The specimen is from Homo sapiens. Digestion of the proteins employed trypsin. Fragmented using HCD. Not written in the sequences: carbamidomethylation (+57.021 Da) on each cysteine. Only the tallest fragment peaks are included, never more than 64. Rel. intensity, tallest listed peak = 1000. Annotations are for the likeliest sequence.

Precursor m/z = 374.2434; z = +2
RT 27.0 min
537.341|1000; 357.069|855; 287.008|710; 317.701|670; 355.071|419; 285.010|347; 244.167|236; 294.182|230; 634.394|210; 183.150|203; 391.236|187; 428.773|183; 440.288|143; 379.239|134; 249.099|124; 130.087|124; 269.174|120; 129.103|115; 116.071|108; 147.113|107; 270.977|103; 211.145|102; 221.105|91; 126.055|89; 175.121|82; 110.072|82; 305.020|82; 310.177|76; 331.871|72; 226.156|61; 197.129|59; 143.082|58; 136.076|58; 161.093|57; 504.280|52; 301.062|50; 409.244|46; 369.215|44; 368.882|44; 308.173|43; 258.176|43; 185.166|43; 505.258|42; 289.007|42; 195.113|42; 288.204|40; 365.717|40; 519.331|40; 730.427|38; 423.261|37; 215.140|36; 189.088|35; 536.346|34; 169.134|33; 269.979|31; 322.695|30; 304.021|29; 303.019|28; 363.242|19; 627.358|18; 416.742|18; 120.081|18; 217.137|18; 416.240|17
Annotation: y1 = 147.113 | y2 = 244.167 | y4 = 440.288 | y5 = 537.341 | y5^2 = 269.174 | y6 = 634.394 | y6^2 = 317.701 | b2 = 211.145 | y1-H2O = 129.103 | y1-NH3 = 130.087 | y2-H2O = 226.156 | y4-NH3 = 423.261 | a2 = 183.150 | PPV internal = 294.182 | PPPV internal = 391.236
Proposed peptide: IPPPVPK
How sure: 99%
PTMs: none | Formula: C37H62N8O8 | Theoretical neutral mass: 746.4691 Da | Matched intensity: 42% | Cleavages seen: 5 of 6 | From protein: NHS-like protein 2 (NHSL2, Q5HYW2) | Protein's organism: Homo sapiens